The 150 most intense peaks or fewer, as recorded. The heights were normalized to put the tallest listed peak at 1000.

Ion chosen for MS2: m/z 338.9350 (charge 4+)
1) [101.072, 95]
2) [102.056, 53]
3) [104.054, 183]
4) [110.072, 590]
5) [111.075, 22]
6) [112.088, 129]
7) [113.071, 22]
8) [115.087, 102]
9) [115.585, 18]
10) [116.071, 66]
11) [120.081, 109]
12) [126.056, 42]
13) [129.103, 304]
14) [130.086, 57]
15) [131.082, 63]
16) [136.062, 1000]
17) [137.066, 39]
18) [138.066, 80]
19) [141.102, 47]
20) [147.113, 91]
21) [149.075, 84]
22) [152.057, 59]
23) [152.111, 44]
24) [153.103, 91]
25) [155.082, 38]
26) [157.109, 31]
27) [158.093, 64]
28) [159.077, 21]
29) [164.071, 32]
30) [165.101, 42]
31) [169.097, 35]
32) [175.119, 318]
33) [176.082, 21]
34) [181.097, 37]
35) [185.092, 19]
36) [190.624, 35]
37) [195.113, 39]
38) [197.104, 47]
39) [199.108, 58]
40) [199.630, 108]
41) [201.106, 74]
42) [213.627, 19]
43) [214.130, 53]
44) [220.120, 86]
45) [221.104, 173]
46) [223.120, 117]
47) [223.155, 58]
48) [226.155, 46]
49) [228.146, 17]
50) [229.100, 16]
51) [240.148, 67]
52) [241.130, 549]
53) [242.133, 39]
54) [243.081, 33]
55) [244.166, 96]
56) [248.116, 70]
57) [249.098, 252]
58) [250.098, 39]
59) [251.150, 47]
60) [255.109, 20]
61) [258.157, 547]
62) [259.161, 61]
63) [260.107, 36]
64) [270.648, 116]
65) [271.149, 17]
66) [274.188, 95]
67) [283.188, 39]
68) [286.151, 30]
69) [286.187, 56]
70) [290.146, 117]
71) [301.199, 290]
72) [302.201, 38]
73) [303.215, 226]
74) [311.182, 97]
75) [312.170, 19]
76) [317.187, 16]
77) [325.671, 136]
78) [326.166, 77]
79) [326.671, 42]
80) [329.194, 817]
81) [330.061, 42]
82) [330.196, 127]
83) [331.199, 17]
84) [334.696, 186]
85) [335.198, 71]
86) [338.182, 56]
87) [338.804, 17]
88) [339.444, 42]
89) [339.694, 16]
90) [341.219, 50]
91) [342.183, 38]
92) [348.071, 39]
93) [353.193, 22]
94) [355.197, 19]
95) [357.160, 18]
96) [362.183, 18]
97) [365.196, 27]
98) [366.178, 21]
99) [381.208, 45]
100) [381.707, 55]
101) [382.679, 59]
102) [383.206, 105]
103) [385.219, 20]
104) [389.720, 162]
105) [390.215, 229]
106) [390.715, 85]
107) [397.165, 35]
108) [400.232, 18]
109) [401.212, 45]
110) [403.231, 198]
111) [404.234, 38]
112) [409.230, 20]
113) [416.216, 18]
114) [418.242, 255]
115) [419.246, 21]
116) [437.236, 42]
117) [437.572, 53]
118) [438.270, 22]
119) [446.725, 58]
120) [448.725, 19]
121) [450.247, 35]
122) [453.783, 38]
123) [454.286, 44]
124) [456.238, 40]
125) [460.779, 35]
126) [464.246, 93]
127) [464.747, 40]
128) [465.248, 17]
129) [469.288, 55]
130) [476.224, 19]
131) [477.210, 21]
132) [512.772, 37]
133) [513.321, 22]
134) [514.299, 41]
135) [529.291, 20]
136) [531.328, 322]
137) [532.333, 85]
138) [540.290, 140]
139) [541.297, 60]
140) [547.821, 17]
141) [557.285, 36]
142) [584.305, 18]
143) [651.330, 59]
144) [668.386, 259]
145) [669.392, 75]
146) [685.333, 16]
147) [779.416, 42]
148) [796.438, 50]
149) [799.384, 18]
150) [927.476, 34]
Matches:
#1 TRAPMQHIDRK	99%
Formula: C56H97N21O16S; Calculated monoisotopic mass: 1351.7143 Da; Bonds covered: 9 of 10; Organism: Neurospora crassa
Peak annotations: 101.07 is immonium Q, 104.05 is immonium M, 110.07 is immonium H, 111.08 is immonium H iso1, 112.09 is immonium R-NH3, 129.10 is y1-H2O, 130.09 is y1-NH3, 141.10 is AP-CO internal, 147.11 is y1, 152.11 is y2++, 165.10 is b3++, 169.10 is AP internal, 201.11 is PM-CO internal, 213.63 is b4++, 223.16 is HI-CO internal, 228.15 is RA internal, 229.10 is PM internal, 240.15 is b2-H2O, 241.13 is b2-NH3, 242.13 is b2-NH3 iso1, 251.15 is HI internal, 258.16 is b2, 259.16 is b2 iso1, 260.11 is MQ internal, 286.19 is y2-NH3, 301.20 is a3, 302.20 is a3 iso1, 303.22 is y2, 311.18 is b3-H2O, 312.17 is b3-NH3, 329.19 is b3, 330.20 is b3 iso1, 331.20 is b3 iso2, 334.70 is y5++, 335.20 is y5++ iso1, 342.18 is y8+++, 357.16 is PMQ internal, 366.18 is HID internal, 385.22 is IDR internal, 389.72 is y6-H2O++, 390.22 is y6-NH3++, 390.72 is y6-NH3++ iso1, 397.17 is MQH internal, 400.23 is y3-H2O, 401.21 is y3-NH3, 418.24 is y3, 419.25 is y3 iso1, 456.24 is RAPM internal, 464.25 is y7++, 464.75 is y7++ iso1, 465.25 is y7++ iso2, 512.77 is y8++, 513.32 is y4-H2O, 514.30 is y4-NH3, 529.29 is a5, 531.33 is y4, 532.33 is y4 iso1, 557.29 is b5, 668.39 is y5, 669.39 is y5 iso1, 779.42 is y6-NH3, 796.44 is y6

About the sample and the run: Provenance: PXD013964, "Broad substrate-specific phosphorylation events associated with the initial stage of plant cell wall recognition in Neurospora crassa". The sample analysed here came from Neurospora crassa. Experimental condition: strain: FGSC 2489; genotype: wild type; medium: Vogel's salts, pre-grown on 2% sucrose; treatment: cellobiose; dose: 0.5%; time: 2 minute. Protease for the digest: trypsin. The instrument in this experiment was Q Exactive.